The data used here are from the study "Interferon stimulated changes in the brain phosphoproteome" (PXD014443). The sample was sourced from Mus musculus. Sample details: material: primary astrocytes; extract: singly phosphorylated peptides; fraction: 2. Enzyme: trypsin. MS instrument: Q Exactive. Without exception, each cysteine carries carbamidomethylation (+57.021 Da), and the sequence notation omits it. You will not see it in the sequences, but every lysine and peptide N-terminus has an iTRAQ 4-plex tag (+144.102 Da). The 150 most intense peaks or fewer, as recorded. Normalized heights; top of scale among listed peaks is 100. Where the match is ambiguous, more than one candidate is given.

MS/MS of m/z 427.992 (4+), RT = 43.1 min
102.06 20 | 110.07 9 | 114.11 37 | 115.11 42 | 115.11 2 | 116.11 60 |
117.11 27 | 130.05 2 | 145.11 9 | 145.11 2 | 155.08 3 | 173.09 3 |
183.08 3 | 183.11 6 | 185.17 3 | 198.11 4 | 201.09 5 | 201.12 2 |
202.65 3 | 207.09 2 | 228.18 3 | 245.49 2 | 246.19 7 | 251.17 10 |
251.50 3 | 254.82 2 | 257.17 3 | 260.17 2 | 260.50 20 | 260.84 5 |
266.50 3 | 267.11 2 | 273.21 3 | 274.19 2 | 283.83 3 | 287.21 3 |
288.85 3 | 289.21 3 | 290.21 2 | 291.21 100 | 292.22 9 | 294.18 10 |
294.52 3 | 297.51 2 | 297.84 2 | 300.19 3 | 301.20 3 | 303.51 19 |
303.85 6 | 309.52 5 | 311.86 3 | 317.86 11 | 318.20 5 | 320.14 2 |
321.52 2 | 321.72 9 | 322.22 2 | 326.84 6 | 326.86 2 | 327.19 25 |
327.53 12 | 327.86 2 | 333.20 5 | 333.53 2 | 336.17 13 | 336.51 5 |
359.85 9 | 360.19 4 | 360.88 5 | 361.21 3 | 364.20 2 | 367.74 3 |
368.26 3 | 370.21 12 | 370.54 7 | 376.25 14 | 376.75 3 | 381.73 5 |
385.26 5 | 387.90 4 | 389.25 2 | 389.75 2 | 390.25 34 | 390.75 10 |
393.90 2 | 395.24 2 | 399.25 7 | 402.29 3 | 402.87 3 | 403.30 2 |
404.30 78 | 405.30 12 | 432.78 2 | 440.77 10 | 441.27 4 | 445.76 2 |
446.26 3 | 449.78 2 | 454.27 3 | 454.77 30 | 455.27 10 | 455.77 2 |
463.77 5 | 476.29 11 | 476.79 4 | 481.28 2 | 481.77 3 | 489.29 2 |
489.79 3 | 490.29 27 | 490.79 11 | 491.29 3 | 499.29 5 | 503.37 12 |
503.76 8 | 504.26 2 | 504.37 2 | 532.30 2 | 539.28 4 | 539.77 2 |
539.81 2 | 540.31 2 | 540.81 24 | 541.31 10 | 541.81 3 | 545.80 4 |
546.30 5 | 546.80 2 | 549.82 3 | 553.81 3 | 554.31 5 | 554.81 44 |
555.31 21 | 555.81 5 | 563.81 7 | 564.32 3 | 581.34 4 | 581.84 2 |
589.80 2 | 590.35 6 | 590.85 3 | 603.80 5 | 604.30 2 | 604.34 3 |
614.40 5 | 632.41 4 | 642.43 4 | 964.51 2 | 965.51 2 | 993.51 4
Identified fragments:
| m/z | ion |
|---|---|
| 291.21 | y1 |
| 404.30 | y2 |
| 202.65 | y2++ |
| 503.37 | y3 |
| 632.41 | y4 |
| 287.21 | b2++ |
| 503.76 | b5++ |
| 336.17 | b5+++ |
| 539.28 | b6++ |
| 359.85 | b6+++ |
| 603.80 | b7++ |
| 402.87 | b7+++ |
| 274.19 | y1-NH3 |
| 614.40 | y4-H2O |
| 642.43 | b3-H3PO4 |
| 321.72 | b3-H3PO4++ |
| 390.25 | b4-H3PO4++ |
| 454.77 | b5-H3PO4++ |
| 490.29 | b6-H3PO4++ |
| 554.81 | b7-H3PO4++ |
| 604.34 | b8-H3PO4++ |
| 173.09 | internal EA-CO |
| 183.08 | internal EA-H2O |
| 201.09 | internal EA |
| 267.11 | internal HE |
| 102.06 | imm. E |
| 110.07 | imm. H |
| 145.11 | whole tag |
| 114.11 | reporter |
| 115.11 | reporter |
| 115.11 | reporter |
| 116.11 | reporter |
| 117.11 | reporter |
| 292.22 | y1 iso1 |
| 322.22 | b3-H3PO4++ iso1 |
| 336.51 | b5+++ iso1 |
| 360.19 | b6+++ iso1 |
| 390.75 | b4-H3PO4++ iso1 |
| 405.30 | y2 iso1 |
| 455.27 | b5-H3PO4++ iso1 |
| 455.77 | b5-H3PO4++ iso2 |
| 490.79 | b6-H3PO4++ iso1 |
| 491.29 | b6-H3PO4++ iso2 |
| 504.26 | b5++ iso1 |
| 504.37 | y3 iso1 |
| 555.31 | b7-H3PO4++ iso1 |
| 555.81 | b7-H3PO4++ iso2 |
| 604.30 | b7++ iso1 |
Likeliest peptide: RKS[Phospho]HEAEVLK (0.99)
Modified residues: phosphorylation on S3; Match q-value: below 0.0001; Protein match: Stathmin (Stmn1, P54227); Species: Mus musculus; Neutral mass: 1707.939 Da